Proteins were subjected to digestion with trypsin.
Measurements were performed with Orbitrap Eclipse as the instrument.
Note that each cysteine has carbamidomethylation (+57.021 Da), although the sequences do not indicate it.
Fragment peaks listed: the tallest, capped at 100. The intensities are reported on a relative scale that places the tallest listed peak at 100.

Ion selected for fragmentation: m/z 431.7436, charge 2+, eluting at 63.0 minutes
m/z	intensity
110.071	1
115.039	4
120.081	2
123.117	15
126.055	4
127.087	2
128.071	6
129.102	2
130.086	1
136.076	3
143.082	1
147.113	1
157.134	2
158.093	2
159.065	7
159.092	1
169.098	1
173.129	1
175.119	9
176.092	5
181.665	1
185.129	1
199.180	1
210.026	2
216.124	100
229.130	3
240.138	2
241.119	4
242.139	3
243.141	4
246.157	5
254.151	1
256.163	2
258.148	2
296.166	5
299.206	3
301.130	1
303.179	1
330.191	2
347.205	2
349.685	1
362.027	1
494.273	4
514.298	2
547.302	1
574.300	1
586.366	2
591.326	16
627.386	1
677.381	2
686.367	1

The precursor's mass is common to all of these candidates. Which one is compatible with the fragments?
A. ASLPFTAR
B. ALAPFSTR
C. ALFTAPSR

Candidate A, ASLPFTAR. Compare the matched b and y ions: 6 for A, 3 for B and 2 for C.

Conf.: high
Ion assignments: 120.081: imm. F | 158.093: y1-17 | 175.119: y1 | 229.130: y2-17 | 246.157: y2 | 254.151: b3-18 | 296.166: y5^2 | 347.205: y3 | 494.273: y4 | 574.300: y5-17 | 591.326: y5